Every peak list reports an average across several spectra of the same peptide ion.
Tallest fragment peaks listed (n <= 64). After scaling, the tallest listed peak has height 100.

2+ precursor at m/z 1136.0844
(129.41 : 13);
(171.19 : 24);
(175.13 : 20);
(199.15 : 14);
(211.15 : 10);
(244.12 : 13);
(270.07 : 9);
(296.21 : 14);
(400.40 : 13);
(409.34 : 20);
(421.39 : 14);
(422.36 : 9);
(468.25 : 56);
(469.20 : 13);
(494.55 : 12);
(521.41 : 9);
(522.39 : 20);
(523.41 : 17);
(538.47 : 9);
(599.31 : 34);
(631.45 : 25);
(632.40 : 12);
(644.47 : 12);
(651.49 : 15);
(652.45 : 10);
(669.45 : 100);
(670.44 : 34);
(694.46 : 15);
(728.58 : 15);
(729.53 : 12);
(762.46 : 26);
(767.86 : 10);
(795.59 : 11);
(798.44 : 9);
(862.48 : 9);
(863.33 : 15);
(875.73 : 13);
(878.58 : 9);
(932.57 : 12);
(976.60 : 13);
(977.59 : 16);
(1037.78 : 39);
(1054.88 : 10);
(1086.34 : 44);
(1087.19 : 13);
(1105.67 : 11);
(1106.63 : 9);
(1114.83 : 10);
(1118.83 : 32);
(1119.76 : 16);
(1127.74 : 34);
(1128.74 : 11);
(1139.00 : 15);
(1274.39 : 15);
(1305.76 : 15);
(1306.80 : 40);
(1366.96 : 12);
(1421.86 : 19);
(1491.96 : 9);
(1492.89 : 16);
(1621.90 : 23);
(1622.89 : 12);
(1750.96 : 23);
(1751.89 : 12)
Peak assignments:
y2	244.12
y3	400.40
y6	728.58
y8	976.60
y11	1305.76
y13	1491.96
b2	199.15
b3	296.21
b4	409.34
b5	522.39
b6	651.49
b7-H2O	762.46
a2	171.19
y7 or y15^2	875.73
Match: TPPLIEEADSNQTFSLQRPK
How sure: 99%
Elemental formula: C99H159N27O34
Monoisotopic mass: 2270.1543 Da

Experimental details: Origin (species): Zea mays. Fragment ions were generated by HCD. Fragment m/z values are accurate only to about 0.5.